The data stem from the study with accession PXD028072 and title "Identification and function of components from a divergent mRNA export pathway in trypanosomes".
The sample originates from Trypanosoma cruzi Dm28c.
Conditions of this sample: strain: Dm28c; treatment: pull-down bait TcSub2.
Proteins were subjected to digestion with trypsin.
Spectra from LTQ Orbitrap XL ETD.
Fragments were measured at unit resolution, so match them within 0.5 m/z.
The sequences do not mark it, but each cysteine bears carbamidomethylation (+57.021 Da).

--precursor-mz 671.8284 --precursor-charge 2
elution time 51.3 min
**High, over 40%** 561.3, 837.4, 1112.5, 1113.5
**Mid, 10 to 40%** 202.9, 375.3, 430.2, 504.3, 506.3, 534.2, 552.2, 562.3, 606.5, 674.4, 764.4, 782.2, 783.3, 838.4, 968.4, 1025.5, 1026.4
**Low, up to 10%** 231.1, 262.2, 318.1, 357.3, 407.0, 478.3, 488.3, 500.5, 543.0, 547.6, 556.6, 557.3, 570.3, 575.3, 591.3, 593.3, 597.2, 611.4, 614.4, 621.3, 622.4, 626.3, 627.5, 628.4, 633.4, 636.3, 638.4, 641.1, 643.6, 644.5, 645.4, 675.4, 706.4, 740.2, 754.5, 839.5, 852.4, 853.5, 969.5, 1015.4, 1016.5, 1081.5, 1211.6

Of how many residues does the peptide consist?
The peptide is 12 residues long.

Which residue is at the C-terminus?
Arginine [R].

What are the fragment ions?
b2 at 231.1, y2 at 262.2, b3 at 318.1, y3 at 375.3, a5 at 478.3, b5-H2O at 488.3, y4 at 504.3, b5 at 506.3, y10 2+ at 556.6, y5 at 561.3, y5 isotope at 562.3, y11 2+ at 606.5, y6 at 674.4, y6 isotope at 675.4, b7-H2O at 764.4, b7 at 782.2, b7 isotope at 783.3, y7 at 837.4, y7 isotope at 838.4, y8 or b9 at 968.4, y9 at 1025.5, y9 isotope at 1026.4, b10 at 1081.5, y10 at 1112.5, y10 isotope at 1113.5, y11 at 1211.6

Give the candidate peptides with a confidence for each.
MVSGMYLGEISR
Match confidence: confident, 99%

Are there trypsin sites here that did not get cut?
Zero missed sites.

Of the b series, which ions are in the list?
b2, b3, b5, b7 and b10.

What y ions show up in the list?
y2, y3, y4, y5, y6, y7, y9, y10 and y11.